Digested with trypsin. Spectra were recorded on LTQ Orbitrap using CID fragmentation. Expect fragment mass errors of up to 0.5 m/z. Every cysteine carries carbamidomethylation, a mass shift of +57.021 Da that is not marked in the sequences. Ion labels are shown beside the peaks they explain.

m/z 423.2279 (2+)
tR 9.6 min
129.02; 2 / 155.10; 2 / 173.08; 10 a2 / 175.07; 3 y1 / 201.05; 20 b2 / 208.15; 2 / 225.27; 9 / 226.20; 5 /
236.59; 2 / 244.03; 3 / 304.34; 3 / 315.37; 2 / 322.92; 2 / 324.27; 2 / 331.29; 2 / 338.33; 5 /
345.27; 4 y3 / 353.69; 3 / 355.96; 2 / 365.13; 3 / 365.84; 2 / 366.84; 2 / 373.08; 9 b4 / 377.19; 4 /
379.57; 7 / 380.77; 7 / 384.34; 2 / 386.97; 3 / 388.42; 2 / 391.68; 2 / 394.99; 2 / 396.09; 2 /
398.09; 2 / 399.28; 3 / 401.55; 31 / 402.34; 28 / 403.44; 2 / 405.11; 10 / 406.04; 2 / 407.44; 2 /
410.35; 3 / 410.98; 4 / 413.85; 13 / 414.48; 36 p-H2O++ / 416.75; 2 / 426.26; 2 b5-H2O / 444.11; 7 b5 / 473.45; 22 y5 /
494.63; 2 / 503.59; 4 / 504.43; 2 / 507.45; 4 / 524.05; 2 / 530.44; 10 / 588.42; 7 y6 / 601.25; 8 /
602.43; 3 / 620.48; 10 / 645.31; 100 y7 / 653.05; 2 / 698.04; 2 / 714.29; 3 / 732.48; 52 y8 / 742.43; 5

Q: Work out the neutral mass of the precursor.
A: The calculation (m/z − 1.00728) × 2 returns 844.441 Da.

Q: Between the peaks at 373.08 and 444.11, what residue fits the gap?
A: The observed gap, 71.03, agrees with the residue mass of alanine (A), 71.04.

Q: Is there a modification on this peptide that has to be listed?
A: None to report.

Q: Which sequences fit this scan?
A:
1. ISGDAGAVR (prob. 99%)

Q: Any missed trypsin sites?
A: No missed cleavages.

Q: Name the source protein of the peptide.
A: Propanediol utilization microcompartment protein PduB (pduB, A0A1F2PF52, Acetobacterium wieringae), residues 224 to 232.